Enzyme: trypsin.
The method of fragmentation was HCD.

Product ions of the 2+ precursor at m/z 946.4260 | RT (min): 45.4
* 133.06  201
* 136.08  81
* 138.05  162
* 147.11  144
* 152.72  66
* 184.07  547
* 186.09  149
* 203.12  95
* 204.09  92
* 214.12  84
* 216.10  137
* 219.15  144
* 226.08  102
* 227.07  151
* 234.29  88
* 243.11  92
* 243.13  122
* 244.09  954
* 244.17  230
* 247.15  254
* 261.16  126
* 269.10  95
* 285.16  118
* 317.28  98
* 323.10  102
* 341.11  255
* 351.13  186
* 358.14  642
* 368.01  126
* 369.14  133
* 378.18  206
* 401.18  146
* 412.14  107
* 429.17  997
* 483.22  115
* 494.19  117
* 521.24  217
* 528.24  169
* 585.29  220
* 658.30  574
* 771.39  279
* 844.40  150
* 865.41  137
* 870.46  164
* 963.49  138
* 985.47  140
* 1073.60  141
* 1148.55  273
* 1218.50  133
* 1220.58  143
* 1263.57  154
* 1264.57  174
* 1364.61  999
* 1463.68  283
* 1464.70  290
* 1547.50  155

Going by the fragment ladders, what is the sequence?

The precursor ion (m/z 946.4260, charge 2+) has a neutral mass of 1890.837 Da.

Beginning at water plus a proton (19.018), read the y ions from the C-terminus:
y1 147.11: +128.09 = K
y2 261.16: +114.05 = N
y4 521.24: +260.08 = a gap that fits E + M (order open)
y5 658.30: +137.06 = H
y6 771.39: +113.09 = L/I
y7 870.46: +99.07 = V
y8 985.47: +115.01 = D
y9 1148.55: +163.08 = Y
y10 1263.57: +115.02 = D
y11 1364.61: +101.04 = T
y12 1463.68: +99.07 = V
The whole peptide (MH+) lies 428.16 above the last y ion, matching a gap, left open

In the b series, reading runs from the N-terminus and begins at a proton (1.007):
b2 244.09: +243.08 = a gap that fits D + Q, or E + N, or G + W (order open)
b3 358.14: +114.05 = N
b4 429.17: +71.03 = A
b5 528.24: +99.07 = V

Partial sequence: <243.08>NAVTDYDVLH<260.08>NK. L = Leu or Ile.

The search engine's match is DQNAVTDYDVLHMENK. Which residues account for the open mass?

243.08 Da is DQ, whose residues add up to 243.086.
260.08 Da is ME, whose residues add up to 260.083.
Peptide mass: 1890.842 Da (calculated).

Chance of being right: 0.99
Labelled peaks: y11 = 1364.61, b4 = 429.17, b2 = 244.09, b3 = 358.14, y5 = 658.30, y12 iso1 = 1464.70, y12 = 1463.68, y6 = 771.39, y9 = 1148.55, b3-NH3 = 341.11, y4 = 521.24, y10 iso1 = 1264.57, b5 = 528.24, y7 = 870.46, y10 = 1263.57, b2-NH3 = 227.07, int. NA = 186.09, a4 = 401.18, y1 = 147.11, y8 = 985.47, a2 = 216.10, y2 = 261.16, int. NAV = 285.16, b4-NH3 = 412.14, b2-H2O = 226.08, int. QN = 243.11, Imm-Y = 136.08